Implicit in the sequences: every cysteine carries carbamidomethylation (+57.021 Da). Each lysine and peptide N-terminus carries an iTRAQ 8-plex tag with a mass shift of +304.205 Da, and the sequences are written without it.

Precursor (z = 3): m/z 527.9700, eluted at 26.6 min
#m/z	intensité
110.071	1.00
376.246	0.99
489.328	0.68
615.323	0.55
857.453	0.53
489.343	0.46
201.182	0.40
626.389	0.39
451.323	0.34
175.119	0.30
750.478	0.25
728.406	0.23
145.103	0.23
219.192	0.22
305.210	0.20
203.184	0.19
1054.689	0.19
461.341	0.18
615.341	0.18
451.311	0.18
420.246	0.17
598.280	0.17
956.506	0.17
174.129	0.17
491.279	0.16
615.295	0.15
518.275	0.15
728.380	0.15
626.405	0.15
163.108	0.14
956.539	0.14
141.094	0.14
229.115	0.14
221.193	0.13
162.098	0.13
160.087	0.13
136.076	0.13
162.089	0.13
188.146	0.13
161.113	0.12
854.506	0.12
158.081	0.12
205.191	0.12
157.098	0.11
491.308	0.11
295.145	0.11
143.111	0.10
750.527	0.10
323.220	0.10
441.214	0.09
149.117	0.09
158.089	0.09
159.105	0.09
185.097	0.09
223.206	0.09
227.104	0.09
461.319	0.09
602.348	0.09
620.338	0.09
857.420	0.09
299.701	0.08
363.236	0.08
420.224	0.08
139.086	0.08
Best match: ALHVELPSQQR - 99%
Theoretical neutral mass: 1580.8941 Da | Mass error: -3.8 ppm | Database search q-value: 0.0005 | Organism: Felis catus | Measured neutral mass: 1580.888 Da | Residues the ladder does not order: S8-Q10
Peaks accounted for:
imm. H: 110.071
y1: 175.119
b4^2: 363.236
b1: 376.246
y7-H2O^2: 420.224
int(PSQQ): 441.214
a2: 461.341
b2: 489.328
y4: 518.275
y5: 615.323
b3: 626.389
y6: 728.406
b5: 854.506
y7: 857.453
y8: 956.506

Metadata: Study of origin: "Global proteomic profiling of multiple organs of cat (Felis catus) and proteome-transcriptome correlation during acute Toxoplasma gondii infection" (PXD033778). Taxonomy: Felis catus. The sample: time: 7 days post-infection. Peptides were generated by digestion with trypsin. Mass spectrometer used: TripleTOF 5600.